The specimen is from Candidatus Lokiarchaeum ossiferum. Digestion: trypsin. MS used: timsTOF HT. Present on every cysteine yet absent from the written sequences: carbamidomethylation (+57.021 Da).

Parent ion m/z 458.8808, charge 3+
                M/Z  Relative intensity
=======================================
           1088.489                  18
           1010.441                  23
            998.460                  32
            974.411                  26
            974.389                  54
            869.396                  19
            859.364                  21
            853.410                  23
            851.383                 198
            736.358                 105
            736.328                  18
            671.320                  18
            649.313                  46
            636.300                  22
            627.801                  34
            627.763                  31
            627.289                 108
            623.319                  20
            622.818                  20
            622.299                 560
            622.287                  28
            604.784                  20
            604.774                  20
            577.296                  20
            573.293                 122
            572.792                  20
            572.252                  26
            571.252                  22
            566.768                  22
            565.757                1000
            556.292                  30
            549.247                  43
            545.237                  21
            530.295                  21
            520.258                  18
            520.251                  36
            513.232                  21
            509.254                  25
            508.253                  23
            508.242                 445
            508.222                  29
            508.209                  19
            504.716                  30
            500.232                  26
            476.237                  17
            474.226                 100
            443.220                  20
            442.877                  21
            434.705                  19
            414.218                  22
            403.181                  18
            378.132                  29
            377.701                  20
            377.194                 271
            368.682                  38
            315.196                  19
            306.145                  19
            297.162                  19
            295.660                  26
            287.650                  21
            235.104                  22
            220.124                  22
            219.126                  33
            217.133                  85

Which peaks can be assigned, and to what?
- 217.133: a2
- 295.660: y4^2
- 368.682: y5-NH3^2
- 377.194: y5^2
- 378.132: DFD internal
- 434.705: y6^2
- 474.226: y3-NH3
- 508.242: y7^2
- 565.757: y8^2
- 573.293: y4-NH3
- 622.299: y9^2
- 736.358: y5-NH3
- 851.383: y6-NH3
- 998.460: y7-NH3

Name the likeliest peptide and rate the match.
1. MIDFDYVCRR | 99%

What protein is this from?
ATP citrate synthase (NEF87_000072, A0ABY6HJT3), residues 26 to 35.

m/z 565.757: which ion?
m/z 565.757 is due to y8^2, that is, the last 8 residues (DFDYVCRR), charge 2+.